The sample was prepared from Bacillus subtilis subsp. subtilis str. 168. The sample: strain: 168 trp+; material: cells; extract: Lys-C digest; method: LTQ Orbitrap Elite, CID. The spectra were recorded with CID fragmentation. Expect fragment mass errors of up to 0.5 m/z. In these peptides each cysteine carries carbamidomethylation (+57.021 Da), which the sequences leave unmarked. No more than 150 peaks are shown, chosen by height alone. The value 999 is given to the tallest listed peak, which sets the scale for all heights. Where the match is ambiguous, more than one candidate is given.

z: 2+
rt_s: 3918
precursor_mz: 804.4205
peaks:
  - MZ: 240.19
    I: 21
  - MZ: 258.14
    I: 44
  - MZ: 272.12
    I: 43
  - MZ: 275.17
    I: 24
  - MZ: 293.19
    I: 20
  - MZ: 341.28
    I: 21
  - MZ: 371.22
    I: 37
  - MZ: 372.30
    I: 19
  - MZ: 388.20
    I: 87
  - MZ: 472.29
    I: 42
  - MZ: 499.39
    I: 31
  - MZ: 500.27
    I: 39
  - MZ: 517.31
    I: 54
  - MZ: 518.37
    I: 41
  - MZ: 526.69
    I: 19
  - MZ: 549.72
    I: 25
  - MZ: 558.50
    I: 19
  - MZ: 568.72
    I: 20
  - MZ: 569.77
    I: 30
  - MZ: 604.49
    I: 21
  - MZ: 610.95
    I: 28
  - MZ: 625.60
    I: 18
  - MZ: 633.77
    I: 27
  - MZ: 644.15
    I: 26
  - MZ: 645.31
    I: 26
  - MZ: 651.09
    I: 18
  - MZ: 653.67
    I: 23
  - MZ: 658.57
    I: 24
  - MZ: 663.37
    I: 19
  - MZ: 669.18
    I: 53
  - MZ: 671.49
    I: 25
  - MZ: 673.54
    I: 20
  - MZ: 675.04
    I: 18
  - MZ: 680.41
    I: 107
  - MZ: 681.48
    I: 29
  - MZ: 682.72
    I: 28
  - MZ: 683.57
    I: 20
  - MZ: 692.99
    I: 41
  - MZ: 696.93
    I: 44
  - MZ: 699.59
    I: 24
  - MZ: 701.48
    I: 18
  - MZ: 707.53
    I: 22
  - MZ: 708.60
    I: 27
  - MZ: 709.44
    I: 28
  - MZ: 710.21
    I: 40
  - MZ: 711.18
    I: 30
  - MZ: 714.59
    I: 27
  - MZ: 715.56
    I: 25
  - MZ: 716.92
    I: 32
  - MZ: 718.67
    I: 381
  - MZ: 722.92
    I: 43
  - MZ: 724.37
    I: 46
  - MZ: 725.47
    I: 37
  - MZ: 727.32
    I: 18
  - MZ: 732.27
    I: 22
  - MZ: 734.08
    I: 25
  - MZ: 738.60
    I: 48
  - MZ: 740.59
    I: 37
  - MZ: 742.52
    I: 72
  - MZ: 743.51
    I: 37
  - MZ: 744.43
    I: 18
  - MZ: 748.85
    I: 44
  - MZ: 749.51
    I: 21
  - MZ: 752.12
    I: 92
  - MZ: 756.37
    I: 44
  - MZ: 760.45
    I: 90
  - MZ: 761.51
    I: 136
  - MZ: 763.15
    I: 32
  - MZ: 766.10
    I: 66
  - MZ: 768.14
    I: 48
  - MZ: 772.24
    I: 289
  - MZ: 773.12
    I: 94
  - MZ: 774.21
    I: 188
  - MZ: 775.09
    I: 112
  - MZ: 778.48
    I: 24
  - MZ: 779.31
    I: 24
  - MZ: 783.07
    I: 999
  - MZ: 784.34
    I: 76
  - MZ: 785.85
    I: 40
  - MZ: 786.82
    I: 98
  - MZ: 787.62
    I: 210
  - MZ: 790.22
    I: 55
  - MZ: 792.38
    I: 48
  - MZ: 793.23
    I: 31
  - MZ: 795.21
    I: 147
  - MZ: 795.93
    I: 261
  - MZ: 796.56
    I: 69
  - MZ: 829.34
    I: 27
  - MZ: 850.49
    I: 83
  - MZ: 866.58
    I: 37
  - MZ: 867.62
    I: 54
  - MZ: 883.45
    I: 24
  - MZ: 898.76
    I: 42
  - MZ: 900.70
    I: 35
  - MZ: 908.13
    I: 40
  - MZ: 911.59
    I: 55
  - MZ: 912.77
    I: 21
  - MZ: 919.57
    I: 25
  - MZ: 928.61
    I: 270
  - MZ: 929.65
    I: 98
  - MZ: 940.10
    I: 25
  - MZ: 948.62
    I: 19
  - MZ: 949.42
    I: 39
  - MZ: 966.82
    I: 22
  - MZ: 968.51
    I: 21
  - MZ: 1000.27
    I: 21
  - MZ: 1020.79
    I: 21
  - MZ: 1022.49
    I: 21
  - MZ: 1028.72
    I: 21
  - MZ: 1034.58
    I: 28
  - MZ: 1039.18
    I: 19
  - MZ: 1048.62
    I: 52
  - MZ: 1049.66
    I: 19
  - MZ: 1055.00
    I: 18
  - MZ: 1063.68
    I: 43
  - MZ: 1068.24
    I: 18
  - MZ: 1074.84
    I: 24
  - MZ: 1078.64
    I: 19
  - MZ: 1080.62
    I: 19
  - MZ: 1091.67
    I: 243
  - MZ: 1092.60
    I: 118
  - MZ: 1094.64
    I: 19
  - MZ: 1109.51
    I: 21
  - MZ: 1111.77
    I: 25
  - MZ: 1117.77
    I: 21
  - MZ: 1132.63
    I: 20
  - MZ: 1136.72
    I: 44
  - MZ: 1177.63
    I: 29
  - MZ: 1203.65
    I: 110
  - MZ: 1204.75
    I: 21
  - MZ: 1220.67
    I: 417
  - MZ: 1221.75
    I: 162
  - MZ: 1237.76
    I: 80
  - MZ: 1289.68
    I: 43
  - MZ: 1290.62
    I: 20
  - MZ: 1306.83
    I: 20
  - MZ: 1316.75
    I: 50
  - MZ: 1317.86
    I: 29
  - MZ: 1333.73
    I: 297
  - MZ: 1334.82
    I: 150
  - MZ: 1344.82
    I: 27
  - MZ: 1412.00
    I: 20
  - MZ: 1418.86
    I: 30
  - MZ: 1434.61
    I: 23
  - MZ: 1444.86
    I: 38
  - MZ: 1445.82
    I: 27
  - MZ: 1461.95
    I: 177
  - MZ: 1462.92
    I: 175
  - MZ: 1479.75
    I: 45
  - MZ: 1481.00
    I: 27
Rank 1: [+43.0058]-EVVTNRSVYELQK
ID confidence: good
Mods: carbamylation on the N-terminus
Elemental formula: C69H114N20O24
Theoretical neutral mass: 1606.8315 Da
Precursor mass error: -3.1 ppm
Backbone bonds with an ion: 10 of 12
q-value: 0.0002
Protein: DNA topoisomerase 4 subunit A (parC, Q45066)
Protein positions: 358-370
Species: Bacillus subtilis
Precursor neutral mass: 1606.826 Da
Annotation:
1220.67 b10
718.67 y12^2+
1333.73 b11
928.61 b8
1091.67 b9
1461.95 b12
1462.92 b12 iso1
1221.75 b10 iso1
1334.82 b11 iso1
761.51 y6-18
1092.60 b9 iso1
1203.65 b10-17
680.41 y5
929.65 b8 iso1
388.20 y3
1237.76 y10
742.52 b6
911.59 b8-17
517.31 y4
1316.75 b11-17
724.37 b6-18
1136.72 y9
272.12 b2
1063.68 a9
472.29 b4
1444.86 b12-17
866.58 y7
371.22 b3
743.51 b6 iso1
499.39 y4-18
1418.86 y12-17
1317.86 b11-17 iso1
681.48 y5 iso1
1445.82 b12-17 iso1
275.17 y2
912.77 b8-17 iso1
1204.75 b10-17 iso1